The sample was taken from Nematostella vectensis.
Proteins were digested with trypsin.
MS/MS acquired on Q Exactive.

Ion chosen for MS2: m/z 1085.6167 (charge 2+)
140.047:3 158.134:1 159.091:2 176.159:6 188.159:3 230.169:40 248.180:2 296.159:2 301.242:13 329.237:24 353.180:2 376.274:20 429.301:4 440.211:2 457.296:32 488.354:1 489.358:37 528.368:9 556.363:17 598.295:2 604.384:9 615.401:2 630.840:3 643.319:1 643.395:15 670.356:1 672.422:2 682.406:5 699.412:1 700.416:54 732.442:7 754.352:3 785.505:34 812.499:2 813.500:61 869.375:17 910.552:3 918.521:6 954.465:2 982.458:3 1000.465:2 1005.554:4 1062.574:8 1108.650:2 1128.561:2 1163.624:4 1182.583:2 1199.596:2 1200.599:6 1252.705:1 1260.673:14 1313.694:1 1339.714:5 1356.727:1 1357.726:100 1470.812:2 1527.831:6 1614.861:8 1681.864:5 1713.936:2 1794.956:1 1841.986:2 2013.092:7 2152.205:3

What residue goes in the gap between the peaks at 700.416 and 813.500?
The gap equals 113.084 and corresponds to leucine or isoleucine (L/I), which has a residue mass of 113.084.

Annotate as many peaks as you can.
376.27 y(1); 489.36 y(2); 604.38 y(3); 732.44 y(4); 918.52 y(5); 1005.55 y(6); 1062.57 y(7); 1163.62 y(8); 1260.67 y(9); 630.84 y(9)²⁺; 1357.73 y(10); 1470.81 y(11); 1527.83 y(12); 1614.86 y(13); 1713.94 y(14); 1841.99 y(15); 329.24 b(1); 457.30 b(2); 556.36 b(3); 643.40 b(4); 700.42 b(5); 813.50 b(6); 910.55 b(7); 1108.65 b(9); 1252.71 b(11); 1681.86 b(14); 1794.96 b(15); 1339.71 y(10)-H2O; 670.36 y(10)-H2O²⁺; 682.41 b(5)-H2O; 301.24 a(1); 429.30 a(2); 528.37 a(3); 615.40 a(4); 672.42 a(5); 785.51 a(6); 296.16 internal PPT; 353.18 internal PPTG; 440.21 internal PPTGS; 159.09 immonium W; 230.17 tag ion

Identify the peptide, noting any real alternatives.
(tmt)-VQVSGLPPTGSWQDLK(tmt)
Posterior probability: 0.99

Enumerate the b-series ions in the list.
b1, b2, b3, b4, b5, b6, b7, b9, b11, b14 and b15.

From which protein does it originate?
RRM domain-containing protein (NEMVEDRAFT_v1g202761, A7RVI6), residues 98 to 113.

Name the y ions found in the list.
y1, y2, y3, y4, y5, y6, y7, y8, y9, y10, y11, y12, y13, y14 and y15.